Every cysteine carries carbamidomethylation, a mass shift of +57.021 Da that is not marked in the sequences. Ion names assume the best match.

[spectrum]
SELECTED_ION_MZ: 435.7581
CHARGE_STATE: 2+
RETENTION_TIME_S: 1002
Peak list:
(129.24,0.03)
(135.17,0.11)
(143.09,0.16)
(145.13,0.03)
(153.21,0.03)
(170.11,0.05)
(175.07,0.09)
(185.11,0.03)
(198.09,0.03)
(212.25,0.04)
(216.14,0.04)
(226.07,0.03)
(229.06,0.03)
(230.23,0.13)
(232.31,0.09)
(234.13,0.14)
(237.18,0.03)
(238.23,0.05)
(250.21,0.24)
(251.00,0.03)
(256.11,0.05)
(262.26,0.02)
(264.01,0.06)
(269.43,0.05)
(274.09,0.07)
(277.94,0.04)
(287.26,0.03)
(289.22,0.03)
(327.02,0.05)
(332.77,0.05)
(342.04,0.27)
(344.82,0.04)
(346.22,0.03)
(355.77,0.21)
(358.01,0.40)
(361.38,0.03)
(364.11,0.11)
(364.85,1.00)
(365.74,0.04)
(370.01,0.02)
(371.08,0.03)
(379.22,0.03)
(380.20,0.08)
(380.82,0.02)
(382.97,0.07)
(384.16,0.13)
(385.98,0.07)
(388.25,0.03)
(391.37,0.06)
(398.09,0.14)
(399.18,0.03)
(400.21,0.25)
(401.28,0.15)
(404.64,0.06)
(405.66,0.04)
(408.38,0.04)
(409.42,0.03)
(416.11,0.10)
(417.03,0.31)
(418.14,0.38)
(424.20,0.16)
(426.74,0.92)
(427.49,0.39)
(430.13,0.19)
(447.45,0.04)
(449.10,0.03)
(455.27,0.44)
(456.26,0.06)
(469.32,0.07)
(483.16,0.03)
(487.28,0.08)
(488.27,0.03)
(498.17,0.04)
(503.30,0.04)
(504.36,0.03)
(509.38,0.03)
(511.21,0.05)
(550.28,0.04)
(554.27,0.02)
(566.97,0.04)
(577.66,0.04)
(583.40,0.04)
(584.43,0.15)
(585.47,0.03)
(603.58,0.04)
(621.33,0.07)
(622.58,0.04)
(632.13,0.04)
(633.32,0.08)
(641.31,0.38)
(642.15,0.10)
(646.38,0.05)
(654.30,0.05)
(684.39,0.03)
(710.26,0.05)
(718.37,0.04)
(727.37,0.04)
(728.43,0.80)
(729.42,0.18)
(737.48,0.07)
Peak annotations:
mz,ion
153.21,y1
250.21,y2
384.16,y3
455.27,y4
584.43,y5
641.31,y6
728.43,y7
364.85,y7(2+)
400.21,y8(2+)
143.09,b2
230.23,b3
287.26,b4
416.11,b5
487.28,b6
621.33,b7
718.37,b8
135.17,y1-H2O
232.31,y2-H2O
398.09,b5-H2O
426.74,p-H2O(2+)
399.18,b5-H2O M+1
456.26,y4 M+1
488.27,b6 M+1
585.47,y5 M+1
642.15,y6 M+1
729.42,y7 M+1
Best match: AASGEAK[Label:13C(6)]PK[Label:13C(6)]
P(correct): 99%
Modifications: a heavy SILAC label on K7 and a heavy SILAC label on K9 | Calculated monoisotopic mass: 869.5009 Da | Mass error: +0.8 ppm | Intensity explained: 52% | Cleavages seen: 8 of 8

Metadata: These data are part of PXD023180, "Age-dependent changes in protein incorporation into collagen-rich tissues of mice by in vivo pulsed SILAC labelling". The sample was sourced from Mus musculus. Sample details: treatment: pulsed SILAC heavy lysine diet. The proteins were cleaved with trypsin. The data were collected using CID fragmentation. Fragment m/z values are accurate only to about 0.5.